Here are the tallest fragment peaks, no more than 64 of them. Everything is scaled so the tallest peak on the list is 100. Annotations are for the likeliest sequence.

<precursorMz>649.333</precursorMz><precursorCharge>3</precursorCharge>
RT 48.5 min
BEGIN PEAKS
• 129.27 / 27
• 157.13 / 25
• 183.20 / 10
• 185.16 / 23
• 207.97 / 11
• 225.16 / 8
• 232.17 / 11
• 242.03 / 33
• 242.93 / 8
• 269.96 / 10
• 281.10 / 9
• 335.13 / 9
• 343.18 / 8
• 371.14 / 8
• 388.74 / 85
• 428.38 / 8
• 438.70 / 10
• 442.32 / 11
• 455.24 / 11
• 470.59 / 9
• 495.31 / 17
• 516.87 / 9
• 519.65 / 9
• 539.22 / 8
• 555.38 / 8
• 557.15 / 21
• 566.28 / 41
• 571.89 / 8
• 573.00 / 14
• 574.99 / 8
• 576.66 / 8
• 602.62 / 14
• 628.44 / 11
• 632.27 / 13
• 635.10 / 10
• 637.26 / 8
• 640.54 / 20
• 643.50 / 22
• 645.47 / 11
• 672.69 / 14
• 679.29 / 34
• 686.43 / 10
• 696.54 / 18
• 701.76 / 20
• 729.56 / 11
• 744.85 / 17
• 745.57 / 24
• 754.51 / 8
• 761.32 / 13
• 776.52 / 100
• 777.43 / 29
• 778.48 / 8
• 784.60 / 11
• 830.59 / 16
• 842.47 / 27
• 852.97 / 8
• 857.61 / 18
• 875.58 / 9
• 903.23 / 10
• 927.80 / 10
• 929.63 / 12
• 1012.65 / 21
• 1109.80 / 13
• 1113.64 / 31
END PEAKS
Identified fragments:
- 335.13: y2
- 495.31: y3
- 566.28: y4
- 679.29: y5
- 776.52: y6
- 388.74: y6^2
- 875.58: y7
- 632.27: y11^2
- 696.54: y12^2
- 852.97: y15^2
- 242.03: b2
- 371.14: b3
- 442.32: b4
- 555.38: b5
- 784.60: b7
- 428.38: b8^2
- 157.13: y1-H2O
- 225.16: b2-NH3
- 576.66: b11-H2O^2
- 343.18: a3
- 643.50: prec-H2O^3
- 777.43: y6 13C
ID: IQEALKTATDVPLAC[Carbamidomethyl]C[Carbamidomethyl]R
Chance of being right: 99%
Mods: carbamidomethylation on C15 and carbamidomethylation on C16 | Explained intensity: 47% | Bonds covered: 13 of 16

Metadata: The sample under study is from Methylorubrum extorquens PA1. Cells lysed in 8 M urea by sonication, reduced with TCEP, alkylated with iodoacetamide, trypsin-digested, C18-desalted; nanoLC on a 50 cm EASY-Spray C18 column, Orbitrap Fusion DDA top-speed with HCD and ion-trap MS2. Protease for the digest: trypsin. The spectra come from Orbitrap Fusion, and fragmentation was by HCD. Low-resolution MS/MS; allow 0.5 m/z on fragment masses.